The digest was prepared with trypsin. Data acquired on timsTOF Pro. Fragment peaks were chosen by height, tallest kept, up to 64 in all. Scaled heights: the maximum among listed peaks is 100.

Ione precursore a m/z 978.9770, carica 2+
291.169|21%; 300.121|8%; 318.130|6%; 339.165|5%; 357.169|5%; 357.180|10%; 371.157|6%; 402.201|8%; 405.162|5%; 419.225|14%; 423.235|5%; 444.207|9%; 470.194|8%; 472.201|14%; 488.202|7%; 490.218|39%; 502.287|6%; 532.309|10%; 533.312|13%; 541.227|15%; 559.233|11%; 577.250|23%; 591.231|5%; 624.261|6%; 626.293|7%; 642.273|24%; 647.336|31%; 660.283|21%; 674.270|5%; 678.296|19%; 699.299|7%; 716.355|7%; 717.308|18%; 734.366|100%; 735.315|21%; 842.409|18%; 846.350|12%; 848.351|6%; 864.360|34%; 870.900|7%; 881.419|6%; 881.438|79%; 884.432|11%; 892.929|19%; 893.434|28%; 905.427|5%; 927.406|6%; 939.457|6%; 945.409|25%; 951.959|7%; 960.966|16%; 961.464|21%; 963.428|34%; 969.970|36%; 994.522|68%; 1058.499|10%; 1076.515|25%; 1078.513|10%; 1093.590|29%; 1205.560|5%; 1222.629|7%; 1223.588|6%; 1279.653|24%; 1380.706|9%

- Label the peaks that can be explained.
  291.169 -> y3 | 419.225 -> y4 | 532.309 -> y5 | 647.336 -> y6 | 734.366 -> y7 | 881.438 -> y8 | 994.522 -> y9 | 1093.590 -> y10 | 1222.629 -> y11 | 1279.653 -> y12 | 1380.706 -> y13 | 842.409 -> y16++ | 892.929 -> y17++ | 490.218 -> b5 | 577.250 -> b6 | 678.296 -> b7 | 735.315 -> b8 | 864.360 -> b9 | 963.428 -> b10 | 1076.515 -> b11 | 1223.588 -> b12 | 402.201 -> y4-NH3 | 716.355 -> y7-H2O | 357.180 -> b4-H2O | 472.201 -> b5-H2O | 559.233 -> b6-H2O | 660.283 -> b7-H2O | 717.308 -> b8-H2O | 846.350 -> b9-H2O | 945.409 -> b10-H2O | 1058.499 -> b11-H2O | 1205.560 -> b12-H2O | 969.970 -> precursor-H2O++ | 300.121 -> TTD-H2O internal | 318.130 -> TTD internal | 405.162 -> TTDS internal | 444.207 -> SDLQ internal | 893.434 -> y17++ iso1

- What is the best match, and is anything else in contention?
  TATTDSTGEVLFSDLQSGK
Probability: 99%

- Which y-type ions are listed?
  y3, y4, y5, y6, y7, y8, y9, y10, y11, y12, y13, y16 and y17.

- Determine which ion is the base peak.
  Assignment for m/z 734.366: y7, i.e. the last 7 residues (SDLQSGK), charge 1+.